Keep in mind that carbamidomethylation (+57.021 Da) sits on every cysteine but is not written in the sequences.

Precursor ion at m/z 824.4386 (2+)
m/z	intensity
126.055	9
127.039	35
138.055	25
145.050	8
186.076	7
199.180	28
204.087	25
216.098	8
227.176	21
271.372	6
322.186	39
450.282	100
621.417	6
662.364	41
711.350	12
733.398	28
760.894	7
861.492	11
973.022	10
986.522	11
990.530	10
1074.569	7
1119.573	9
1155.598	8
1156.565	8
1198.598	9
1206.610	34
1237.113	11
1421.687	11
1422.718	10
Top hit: ILSQSEEKAPDFRK
Confidence: 0.99
Mass error: -0.1 ppm | Cleavages seen: 8 of 13 | Measured neutral mass: 1646.863 Da | Residues whose order the peaks leave open: S3-Q4, P10-D11, F12-K14
What each peak is:
126.055	9	?
127.039	35	?
138.055	25	?
145.050	8	?
186.076	7	?
199.180	28	a2
204.087	25	?
216.098	8	internal SQ
227.176	21	b2
271.372	6	?
322.186	39	?
450.282	100	y3
621.417	6	?
662.364	41	y5
711.350	12	y12 2+
733.398	28	y6
760.894	7	?
861.492	11	y7
973.022	10	?
986.522	11	b9
990.530	10	y8
1074.569	7	?
1119.573	9	y9
1155.598	8	?
1156.565	8	?
1198.598	9	b11
1206.610	34	y10
1237.113	11	?
1421.687	11	y12
1422.718	10	?

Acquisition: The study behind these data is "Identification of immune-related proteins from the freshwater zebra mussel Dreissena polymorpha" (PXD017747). Species sampled: Dreissena polymorpha. Enzymatic digestion was performed using trypsin. Instrument = Q Exactive HF.